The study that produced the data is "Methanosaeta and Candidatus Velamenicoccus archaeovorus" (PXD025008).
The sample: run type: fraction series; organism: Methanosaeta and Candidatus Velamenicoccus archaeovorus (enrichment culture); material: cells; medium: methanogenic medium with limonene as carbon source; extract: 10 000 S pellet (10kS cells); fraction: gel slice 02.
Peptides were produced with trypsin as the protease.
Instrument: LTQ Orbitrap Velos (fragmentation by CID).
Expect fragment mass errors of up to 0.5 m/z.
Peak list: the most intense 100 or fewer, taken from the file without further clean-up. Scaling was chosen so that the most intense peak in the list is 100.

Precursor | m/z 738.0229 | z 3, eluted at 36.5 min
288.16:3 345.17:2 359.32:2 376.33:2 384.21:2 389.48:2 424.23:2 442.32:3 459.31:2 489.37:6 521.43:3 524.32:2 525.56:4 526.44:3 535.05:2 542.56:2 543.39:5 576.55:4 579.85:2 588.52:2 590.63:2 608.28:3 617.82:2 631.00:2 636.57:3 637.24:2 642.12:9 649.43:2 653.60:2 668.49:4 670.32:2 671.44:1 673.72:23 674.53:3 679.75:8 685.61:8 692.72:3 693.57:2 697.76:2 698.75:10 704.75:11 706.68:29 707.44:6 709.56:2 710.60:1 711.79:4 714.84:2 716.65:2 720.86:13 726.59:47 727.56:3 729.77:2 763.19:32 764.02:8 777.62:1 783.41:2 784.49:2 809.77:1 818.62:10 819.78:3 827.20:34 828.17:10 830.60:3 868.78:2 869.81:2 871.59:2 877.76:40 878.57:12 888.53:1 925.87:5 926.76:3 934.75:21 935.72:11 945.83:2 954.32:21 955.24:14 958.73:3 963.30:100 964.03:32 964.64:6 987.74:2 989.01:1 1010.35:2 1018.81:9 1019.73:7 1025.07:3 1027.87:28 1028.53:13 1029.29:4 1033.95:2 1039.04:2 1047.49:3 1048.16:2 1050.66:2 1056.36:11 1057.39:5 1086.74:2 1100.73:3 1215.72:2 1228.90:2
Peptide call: TGEGNTQIEMTSADKQGVFAK - very high, 99%
PTMs: none | Calculated monoisotopic mass: 2211.0478 Da | Precursor error: -0.4 ppm | Explained intensity: 47% | Neutral mass: 2211.047 Da | Residues whose order the peaks leave open: T11-Q16, G17-K21
Explained peaks:
  288.16 b3
  521.43 y5
  576.55 y11(2+)
  642.12 y12(2+)
  670.32 b7-H2O
  704.75 y20(3+)
  706.68 y13(2+)
  763.19 y14(2+)
  827.20 y15(2+)
  877.76 y16(2+)
  934.75 y17(2+)
  954.32 y18-H2O(2+) or y18-NH3(2+)
  963.30 y18(2+) or y9
  1018.81 y19-H2O(2+) or y19-NH3(2+)
  1027.87 y19(2+)
  1056.36 y20(2+)